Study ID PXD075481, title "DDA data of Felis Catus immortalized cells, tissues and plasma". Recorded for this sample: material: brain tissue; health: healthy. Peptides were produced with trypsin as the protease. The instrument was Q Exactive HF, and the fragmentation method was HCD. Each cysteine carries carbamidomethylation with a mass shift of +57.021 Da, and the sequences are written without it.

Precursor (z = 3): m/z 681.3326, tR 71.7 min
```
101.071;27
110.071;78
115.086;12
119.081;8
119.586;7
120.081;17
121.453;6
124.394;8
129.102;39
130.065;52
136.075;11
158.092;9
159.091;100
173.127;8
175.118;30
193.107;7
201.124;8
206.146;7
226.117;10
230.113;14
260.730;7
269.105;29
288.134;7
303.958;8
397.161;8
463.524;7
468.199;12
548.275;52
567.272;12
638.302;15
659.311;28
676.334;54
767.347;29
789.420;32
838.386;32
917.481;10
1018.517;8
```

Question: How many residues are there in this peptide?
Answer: It contains 19 residues.

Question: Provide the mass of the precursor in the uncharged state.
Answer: 2040.976 Da, i.e. (m/z − 1.00728) × 3.

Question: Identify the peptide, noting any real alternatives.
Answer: HMQAVAEAWTQLQGSSAAR (99%)

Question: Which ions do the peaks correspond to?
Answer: 101.07 immonium Q; 110.07 immonium H; 158.09 y1-17; 159.09 immonium W; 175.12 y1; 230.11 internal TQ; 269.11 b2; 288.13 internal WT; 397.16 b3; 468.20 b4; 548.28 y6; 567.27 b5; 638.30 b6; 659.31 y7-17; 676.33 y7; 767.35 b7; 789.42 y8; 838.39 b8; 917.48 y9; 1018.52 y10

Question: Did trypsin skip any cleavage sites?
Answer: None.

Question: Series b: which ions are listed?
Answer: b2, b3, b4, b5, b6, b7 and b8.

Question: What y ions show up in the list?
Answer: y1, y6, y7, y8, y9 and y10.

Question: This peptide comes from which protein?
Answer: Spectrin beta chain (SPTBN2, A0ABI8ASC8), residues 1905 to 1923.